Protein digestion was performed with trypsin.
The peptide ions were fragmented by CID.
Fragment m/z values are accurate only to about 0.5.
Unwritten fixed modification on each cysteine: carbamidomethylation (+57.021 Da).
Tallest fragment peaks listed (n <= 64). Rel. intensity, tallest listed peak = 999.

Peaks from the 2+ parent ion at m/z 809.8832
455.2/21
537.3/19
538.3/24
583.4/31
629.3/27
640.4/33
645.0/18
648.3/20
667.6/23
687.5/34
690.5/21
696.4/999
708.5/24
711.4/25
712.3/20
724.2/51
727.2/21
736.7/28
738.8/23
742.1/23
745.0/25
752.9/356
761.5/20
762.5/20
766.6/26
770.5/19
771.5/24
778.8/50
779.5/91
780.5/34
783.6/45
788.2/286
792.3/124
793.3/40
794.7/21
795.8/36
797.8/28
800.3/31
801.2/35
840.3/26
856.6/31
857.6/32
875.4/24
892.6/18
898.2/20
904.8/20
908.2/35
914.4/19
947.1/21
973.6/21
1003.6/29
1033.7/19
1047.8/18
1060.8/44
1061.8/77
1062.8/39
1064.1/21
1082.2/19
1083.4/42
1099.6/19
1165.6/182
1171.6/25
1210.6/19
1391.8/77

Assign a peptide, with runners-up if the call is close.
1. [Carbamyl]-ALPEPDIEAGSGEYK (good, 85%)

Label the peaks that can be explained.
696.4 [y13++], 752.9 [y14++], 1165.6 [y11], 779.5 [b7], 1391.8 [y13], 780.5 [b7 13C], 640.4 [y6], 583.4 [y5], 711.4 [y7], 761.5 [b7-H2O]

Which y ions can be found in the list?
y5, y6, y7, y11, y13 and y14.

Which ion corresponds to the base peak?
At m/z 696.4: y13++, corresponding to the last 13 residues (PEPDIEAGSGEYK), charge 2+.

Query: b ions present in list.
b7.

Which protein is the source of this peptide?
Surfactin synthase subunit 1 (srfAA, P27206), residues 3023 to 3037; the same sequence is also encoded elsewhere (other genes: 1).